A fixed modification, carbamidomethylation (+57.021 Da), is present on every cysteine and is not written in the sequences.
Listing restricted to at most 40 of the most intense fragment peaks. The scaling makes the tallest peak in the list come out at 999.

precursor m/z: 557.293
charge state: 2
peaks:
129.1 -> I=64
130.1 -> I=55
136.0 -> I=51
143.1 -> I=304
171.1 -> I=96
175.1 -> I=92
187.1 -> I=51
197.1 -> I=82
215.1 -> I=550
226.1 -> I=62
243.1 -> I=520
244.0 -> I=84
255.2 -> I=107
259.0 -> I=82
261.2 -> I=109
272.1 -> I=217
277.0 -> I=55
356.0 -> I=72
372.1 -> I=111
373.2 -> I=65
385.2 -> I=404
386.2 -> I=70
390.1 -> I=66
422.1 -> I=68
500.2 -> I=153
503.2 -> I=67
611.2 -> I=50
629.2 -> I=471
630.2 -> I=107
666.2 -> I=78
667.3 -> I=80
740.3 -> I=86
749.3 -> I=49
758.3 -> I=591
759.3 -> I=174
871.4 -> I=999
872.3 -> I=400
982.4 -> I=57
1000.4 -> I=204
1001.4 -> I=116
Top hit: LELEEDLPR 99%
Calculated mass: 1112.5714 Da
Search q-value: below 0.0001
Protein: RuBisCO accumulation factor 1 (raf1, Q10XM9)
Peak labels: y1 = 175.1 | y2 = 272.1 | y3 = 385.2 | y4 = 500.2 | y5 = 629.2 | y6 = 758.3 | y7 = 871.4 | y8 = 1000.4 | b2 = 243.1 | b3 = 356.0 | y2-NH3 = 255.2 | y5-H2O = 611.2 | y6-H2O = 740.3 | y8-H2O = 982.4 | b2-NH3 = 226.1 | a2 = 215.1 | y3 M+1 = 386.2 | y5 M+1 = 630.2 | y6 M+1 = 759.3 | y7 M+1 = 872.3 | y8 M+1 = 1001.4

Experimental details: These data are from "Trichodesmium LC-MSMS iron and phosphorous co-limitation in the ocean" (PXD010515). The sample was taken from Trichodesmium erythraeum IMS101. The sample: strain: IMS101. The proteins were cleaved with trypsin. What were the spectra measured on? Orbitrap Fusion. Fragment tolerance: 0.5 m/z.